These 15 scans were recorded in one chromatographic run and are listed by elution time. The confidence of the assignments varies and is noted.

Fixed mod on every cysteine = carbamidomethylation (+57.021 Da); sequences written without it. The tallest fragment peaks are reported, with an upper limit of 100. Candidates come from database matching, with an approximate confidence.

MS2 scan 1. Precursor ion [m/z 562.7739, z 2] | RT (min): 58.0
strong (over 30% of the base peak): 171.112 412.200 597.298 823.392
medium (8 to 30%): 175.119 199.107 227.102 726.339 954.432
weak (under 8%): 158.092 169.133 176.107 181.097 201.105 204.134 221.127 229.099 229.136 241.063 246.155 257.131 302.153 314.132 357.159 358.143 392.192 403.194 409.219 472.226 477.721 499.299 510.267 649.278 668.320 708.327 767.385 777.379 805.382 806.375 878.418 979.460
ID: AVMPESTYAR [99%]
Fragment assignments: {"158.092": "y1-NH3", "171.112": "b2", "175.119": "y1", "199.107": "internal-PE-CO", "201.105": "internal-MP-CO", "227.102": "internal-PE", "229.099": "internal-MP", "246.155": "y2", "302.153": "b3", "314.132": "internal-PES", "358.143": "internal-MPE", "392.192": "y3-NH3", "403.194": "y7-H2O²⁺", "409.219": "y3", "412.200": "y7²⁺", "477.721": "y8²⁺", "510.267": "y4", "597.298": "y5", "649.278": "internal-PESTYA", "708.327": "y6-H2O", "726.339": "y6", "805.382": "y7-H2O", "823.392": "y7", "954.432": "y8"}

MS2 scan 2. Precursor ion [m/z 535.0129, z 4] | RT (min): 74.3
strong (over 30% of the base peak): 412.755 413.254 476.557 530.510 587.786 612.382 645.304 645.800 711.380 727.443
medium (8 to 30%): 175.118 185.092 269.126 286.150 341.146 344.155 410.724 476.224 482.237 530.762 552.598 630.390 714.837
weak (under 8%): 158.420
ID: ERPVATGHDEQSWAQNRR [90%]
Fragment assignments: {"175.118": "y1", "269.126": "b2-NH3", "286.150": "b2", "476.224": "y11³⁺", "482.237": "b9²⁺", "530.510": "precursor-H2O⁴⁺", "530.762": "precursor-NH3⁴⁺", "552.598": "y14³⁺", "587.786": "y9²⁺", "645.304": "y10²⁺", "645.800": "b12-NH3²⁺", "711.380": "b7"}

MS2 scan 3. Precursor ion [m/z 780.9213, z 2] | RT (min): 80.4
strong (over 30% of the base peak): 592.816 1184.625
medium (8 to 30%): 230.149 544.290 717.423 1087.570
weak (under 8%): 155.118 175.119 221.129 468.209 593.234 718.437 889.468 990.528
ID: FTKPPTGDTLSIQR [90%]
Fragment assignments: {"175.119": "y1", "221.129": "a2", "230.149": "internal-TK", "468.209": "internal-PPTGD", "544.290": "y10²⁺", "592.816": "y11²⁺", "717.423": "y6", "889.468": "y8", "990.528": "y9", "1087.570": "y10", "1184.625": "y11"}

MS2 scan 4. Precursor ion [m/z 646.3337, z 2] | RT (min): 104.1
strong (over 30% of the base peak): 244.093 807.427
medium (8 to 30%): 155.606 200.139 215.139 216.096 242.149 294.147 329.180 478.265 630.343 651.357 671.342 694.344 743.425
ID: GGEIQITDALM(ox)K [90%]
Fragment assignments: {"215.139": "internal-IT", "216.096": "a3", "242.149": "internal-IQ", "244.093": "b3", "294.147": "y2", "478.265": "y4", "630.343": "y6-CH4SO", "694.344": "y6", "743.425": "y7-CH4SO", "807.427": "y7"}

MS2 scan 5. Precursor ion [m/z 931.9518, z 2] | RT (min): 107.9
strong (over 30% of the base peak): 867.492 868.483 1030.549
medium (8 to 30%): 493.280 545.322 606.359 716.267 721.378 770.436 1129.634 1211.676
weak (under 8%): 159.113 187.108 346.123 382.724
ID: SVSDSEEVYPPQAVLDK [90%]
Fragment assignments: {"159.113": "a2", "187.108": "b2", "346.123": "internal-SEE", "545.322": "y5", "606.359": "internal-PPQAVL", "716.267": "b7-H2O", "770.436": "y7", "867.492": "y8", "1030.549": "y9", "1129.634": "y10"}

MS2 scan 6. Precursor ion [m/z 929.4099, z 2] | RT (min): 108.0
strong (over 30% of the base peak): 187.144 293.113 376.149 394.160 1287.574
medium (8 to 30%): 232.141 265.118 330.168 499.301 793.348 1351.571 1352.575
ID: YETIDSDQIDDIM(ox)AGR [90%]
Fragment assignments: {"232.141": "y2", "265.118": "a2", "293.113": "b2", "330.168": "internal-TID", "376.149": "b3-H2O", "394.160": "b3", "499.301": "y5-CH4SO", "793.348": "y7", "1287.574": "y12-CH4SO", "1351.571": "y12", "1352.575": "y12 13C"}

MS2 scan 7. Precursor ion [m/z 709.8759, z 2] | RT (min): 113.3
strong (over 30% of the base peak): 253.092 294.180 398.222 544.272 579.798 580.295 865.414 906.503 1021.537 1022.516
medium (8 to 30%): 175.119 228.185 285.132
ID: IFHDQASLAAAFK [90%]
Fragment assignments: {"253.092": "internal-HD", "285.132": "internal-FH", "294.180": "y2", "398.222": "b3", "579.798": "y11²⁺", "580.295": "y11²⁺ 13C", "906.503": "y9", "1021.537": "y10"}

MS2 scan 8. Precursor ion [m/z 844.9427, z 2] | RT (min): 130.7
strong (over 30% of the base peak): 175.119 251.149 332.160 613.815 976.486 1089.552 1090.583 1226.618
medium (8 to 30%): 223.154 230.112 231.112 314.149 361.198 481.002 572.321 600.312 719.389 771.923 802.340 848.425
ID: FTTIHIQELTCVAR [90%]
Fragment assignments: {"175.119": "y1", "223.154": "internal-IH-CO", "231.112": "b2-H2O", "251.149": "internal-IH", "332.160": "b3-H2O", "600.312": "b5", "613.815": "y10²⁺", "719.389": "y6", "848.425": "y7", "976.486": "y8", "1089.552": "y9", "1226.618": "y10"}

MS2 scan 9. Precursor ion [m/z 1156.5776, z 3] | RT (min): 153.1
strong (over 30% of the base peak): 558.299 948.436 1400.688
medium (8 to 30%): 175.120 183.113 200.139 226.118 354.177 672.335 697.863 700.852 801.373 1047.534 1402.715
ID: QVSSEVVFLHQGLVEEQGTPQQVFENPQSAR [60%]
Fragment assignments: {"175.120": "y1", "200.139": "a2", "226.118": "internal-PQ", "354.177": "internal-PQQ", "558.299": "y5", "672.335": "y6", "700.852": "y12²⁺", "801.373": "y7", "948.436": "y8", "1047.534": "y9", "1400.688": "y12"}

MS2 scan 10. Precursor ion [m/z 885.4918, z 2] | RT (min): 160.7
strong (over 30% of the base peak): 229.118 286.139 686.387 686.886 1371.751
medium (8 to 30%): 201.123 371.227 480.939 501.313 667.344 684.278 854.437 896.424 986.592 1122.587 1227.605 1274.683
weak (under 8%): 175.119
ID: VEGIPGGSSTGTLLAAALR [90%]
Fragment assignments: {"175.119": "y1", "201.123": "a2", "229.118": "b2", "286.139": "b3", "501.313": "y5", "686.387": "y15²⁺", "686.886": "y15²⁺ 13C", "986.592": "y10", "1274.683": "y14", "1371.751": "y15"}

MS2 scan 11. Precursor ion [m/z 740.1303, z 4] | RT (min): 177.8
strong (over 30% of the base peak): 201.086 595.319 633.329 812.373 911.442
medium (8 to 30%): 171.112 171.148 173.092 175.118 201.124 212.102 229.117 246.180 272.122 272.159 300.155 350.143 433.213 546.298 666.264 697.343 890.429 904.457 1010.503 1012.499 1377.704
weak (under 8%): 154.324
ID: IGTAEVESALVLHDAVAEAAVVGCPHDVK [90%]
Fragment assignments: {"171.112": "b2", "173.092": "internal-TA", "201.086": "internal-AE", "201.124": "internal-EV-CO", "229.117": "internal-EV", "246.180": "y2", "272.122": "internal-AEA", "272.159": "b3", "300.155": "internal-AEV", "350.143": "internal-PHD", "595.319": "y5", "812.373": "y7", "911.442": "y8", "1010.503": "y9"}

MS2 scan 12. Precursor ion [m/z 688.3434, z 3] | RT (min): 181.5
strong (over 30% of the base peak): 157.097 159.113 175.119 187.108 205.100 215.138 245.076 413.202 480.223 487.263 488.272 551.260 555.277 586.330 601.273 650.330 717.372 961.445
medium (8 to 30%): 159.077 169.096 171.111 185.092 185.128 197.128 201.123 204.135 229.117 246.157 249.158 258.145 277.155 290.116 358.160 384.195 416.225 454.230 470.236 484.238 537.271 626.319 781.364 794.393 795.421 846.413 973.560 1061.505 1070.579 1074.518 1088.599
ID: SVAPSLDAALLDEMVASM(ox)AR [90%]
Fragment assignments: {"159.113": "a2", "169.096": "b2-H2O", "175.119": "y1", "187.108": "b2", "246.157": "y2", "258.145": "b3", "358.160": "internal-LDE", "413.202": "internal-PSLD", "416.225": "y4-CH4SO", "480.223": "y4", "484.238": "internal-PSLDA", "487.263": "y5-CH4SO", "551.260": "y5", "555.277": "internal-PSLDAA", "586.330": "y6-CH4SO", "650.330": "y6", "717.372": "y7-CH4SO", "781.364": "y7", "846.413": "y8-CH4SO", "961.445": "y9-CH4SO", "1074.518": "y10-CH4SO"}

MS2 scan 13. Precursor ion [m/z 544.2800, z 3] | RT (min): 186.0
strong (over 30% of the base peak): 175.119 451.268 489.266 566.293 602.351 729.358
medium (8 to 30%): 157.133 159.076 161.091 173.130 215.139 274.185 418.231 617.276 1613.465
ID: TSIEDAINNALAEAAK [90%] or STVGTITEIYDYLR [5%]
More than one peptide fits the precursor and some of the fragments.
Fragment assignments (top candidate): {"161.091": "a2", "418.231": "y4", "489.266": "y5", "602.351": "y6", "617.276": "b6"}

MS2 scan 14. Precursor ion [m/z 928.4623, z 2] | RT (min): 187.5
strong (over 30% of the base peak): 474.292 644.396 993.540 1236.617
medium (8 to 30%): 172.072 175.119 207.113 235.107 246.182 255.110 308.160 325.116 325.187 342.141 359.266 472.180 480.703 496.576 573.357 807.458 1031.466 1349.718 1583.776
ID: NGTSFLNEWYAVDLVK [99%]
Fragment assignments: {"172.072": "b2", "207.113": "internal-SF-CO", "235.107": "internal-SF", "246.182": "y2", "255.110": "b3-H2O", "342.141": "b4-H2O", "359.266": "y3", "474.292": "y4", "573.357": "y5", "644.396": "y6", "807.458": "y7", "993.540": "y8", "1031.466": "b9-H2O", "1236.617": "y10", "1349.718": "y11"}

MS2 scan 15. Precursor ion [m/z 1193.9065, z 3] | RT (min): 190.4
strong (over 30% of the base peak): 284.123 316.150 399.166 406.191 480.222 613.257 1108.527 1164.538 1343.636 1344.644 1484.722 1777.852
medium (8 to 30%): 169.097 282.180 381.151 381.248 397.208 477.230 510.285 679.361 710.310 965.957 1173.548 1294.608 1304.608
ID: (pyro)-QWTVDPAIVEIEPENVASDTVEQHVYAVAGSDK [60%]
Fragment assignments: {"169.097": "internal-PA", "282.180": "internal-PAI", "284.123": "internal-DPA", "316.150": "internal-TVD", "381.151": "b3-H2O", "381.248": "internal-PAIV", "397.208": "internal-DPAI", "399.166": "b3", "406.191": "y4", "477.230": "y5", "480.222": "b4-H2O", "510.285": "internal-PAIVE", "613.257": "b5", "710.310": "b6", "1108.527": "y21²⁺", "1164.538": "y22-NH3²⁺", "1343.636": "y25²⁺"}

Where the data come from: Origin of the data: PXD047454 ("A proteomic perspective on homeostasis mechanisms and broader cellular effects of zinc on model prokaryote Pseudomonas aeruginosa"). The origin of the sample is Pseudomonas aeruginosa PAO1. Experimental condition: material: cells; medium: M9 minimal medium; time: 16 h (mid-log phase). Digestion: trypsin. Spectrometer: Q Exactive.